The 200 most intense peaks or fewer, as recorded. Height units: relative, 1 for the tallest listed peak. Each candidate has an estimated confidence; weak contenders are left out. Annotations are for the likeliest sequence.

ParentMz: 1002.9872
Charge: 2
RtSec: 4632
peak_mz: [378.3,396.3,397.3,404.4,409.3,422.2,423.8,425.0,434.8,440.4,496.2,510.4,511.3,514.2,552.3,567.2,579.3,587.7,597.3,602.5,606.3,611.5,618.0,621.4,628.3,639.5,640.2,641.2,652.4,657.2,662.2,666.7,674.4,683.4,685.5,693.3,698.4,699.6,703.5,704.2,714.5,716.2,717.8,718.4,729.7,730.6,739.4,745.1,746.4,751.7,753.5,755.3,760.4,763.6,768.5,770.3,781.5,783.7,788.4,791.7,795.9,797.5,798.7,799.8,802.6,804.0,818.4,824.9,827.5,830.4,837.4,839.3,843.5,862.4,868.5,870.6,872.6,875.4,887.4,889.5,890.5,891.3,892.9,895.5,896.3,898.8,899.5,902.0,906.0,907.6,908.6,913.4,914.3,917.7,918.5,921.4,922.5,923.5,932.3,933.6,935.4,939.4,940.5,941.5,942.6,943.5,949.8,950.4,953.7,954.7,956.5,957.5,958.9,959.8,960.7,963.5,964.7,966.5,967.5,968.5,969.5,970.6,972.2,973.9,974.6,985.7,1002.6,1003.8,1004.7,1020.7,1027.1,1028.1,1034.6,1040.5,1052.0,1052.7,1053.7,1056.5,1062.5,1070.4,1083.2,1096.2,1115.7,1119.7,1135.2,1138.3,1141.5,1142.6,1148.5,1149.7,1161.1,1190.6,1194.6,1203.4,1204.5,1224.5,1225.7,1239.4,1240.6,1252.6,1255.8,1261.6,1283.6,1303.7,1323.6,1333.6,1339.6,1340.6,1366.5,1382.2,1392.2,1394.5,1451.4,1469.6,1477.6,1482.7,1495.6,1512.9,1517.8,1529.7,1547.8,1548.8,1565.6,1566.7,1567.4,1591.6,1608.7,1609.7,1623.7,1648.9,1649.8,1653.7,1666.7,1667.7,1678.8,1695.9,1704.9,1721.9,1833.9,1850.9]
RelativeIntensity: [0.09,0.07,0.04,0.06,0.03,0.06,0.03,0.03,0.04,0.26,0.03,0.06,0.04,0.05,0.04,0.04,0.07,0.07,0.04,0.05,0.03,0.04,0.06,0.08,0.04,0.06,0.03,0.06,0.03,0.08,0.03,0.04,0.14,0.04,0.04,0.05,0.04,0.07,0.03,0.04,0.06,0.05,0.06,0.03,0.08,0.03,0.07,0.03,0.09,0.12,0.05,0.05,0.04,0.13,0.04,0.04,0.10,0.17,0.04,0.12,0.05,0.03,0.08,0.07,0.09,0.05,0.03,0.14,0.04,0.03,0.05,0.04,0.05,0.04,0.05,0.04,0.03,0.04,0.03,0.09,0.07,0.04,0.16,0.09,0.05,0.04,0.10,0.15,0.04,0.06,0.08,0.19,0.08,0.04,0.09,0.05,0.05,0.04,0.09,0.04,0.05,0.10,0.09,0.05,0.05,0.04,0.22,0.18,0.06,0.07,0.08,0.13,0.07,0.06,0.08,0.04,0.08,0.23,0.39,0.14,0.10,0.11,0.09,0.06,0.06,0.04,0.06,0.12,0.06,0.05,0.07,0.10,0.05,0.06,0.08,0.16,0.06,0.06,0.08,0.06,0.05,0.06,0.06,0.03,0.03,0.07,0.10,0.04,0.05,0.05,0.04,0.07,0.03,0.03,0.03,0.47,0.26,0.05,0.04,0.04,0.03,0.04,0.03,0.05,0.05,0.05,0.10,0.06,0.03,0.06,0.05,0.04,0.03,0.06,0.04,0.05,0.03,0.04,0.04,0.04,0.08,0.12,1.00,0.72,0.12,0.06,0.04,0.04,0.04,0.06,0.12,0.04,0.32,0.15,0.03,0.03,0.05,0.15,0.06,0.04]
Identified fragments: 510.4 y4, 639.5 y5, 802.6 y6, 889.5 y7, 1052.7 y8, 1224.5 y10, 1339.6 y11, 1565.6 y13, 783.7 y13 2+, 1666.7 y14, 902.0 y15 2+, 440.4 b4, 781.5 b7, 1495.6 b13, 1608.7 b14, 1721.9 b15, 1850.9 b16, 1547.8 y13-H2O, 1548.8 y13-NH3, 1649.8 y14-NH3, 824.9 y14-H2O 2+, 422.2 b4-H2O, 763.6 b7-H2O, 753.5 a7, 890.5 y7 isotope, 1053.7 y8 isotope, 1225.7 y10 isotope, 1340.6 y11 isotope, 1566.7 y13 isotope, 1609.7 b14 isotope, 1667.7 y14 isotope
Candidate: TTK(+8.01)TPEDGDYSYEIIEK(+8.01)
How sure: 99%
Formula: C75[13C]12H133N15[15N]4O34
Calculated mass: 2003.9546 Da
Backbone bonds with an ion: 13 of 16
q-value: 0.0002
Source protein: Microtubule-associated protein 1B (MAP1B, P46821)
Species: Homo sapiens
Order not shown by the fragments: P5-E6, G8-D9

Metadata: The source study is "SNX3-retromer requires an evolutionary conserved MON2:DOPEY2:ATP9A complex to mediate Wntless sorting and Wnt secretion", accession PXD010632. The specimen is from Homo sapiens. Protease: trypsin. Fragmentation: CID; instrument: LTQ Orbitrap Velos. Fragment m/z values are accurate only to about 0.5.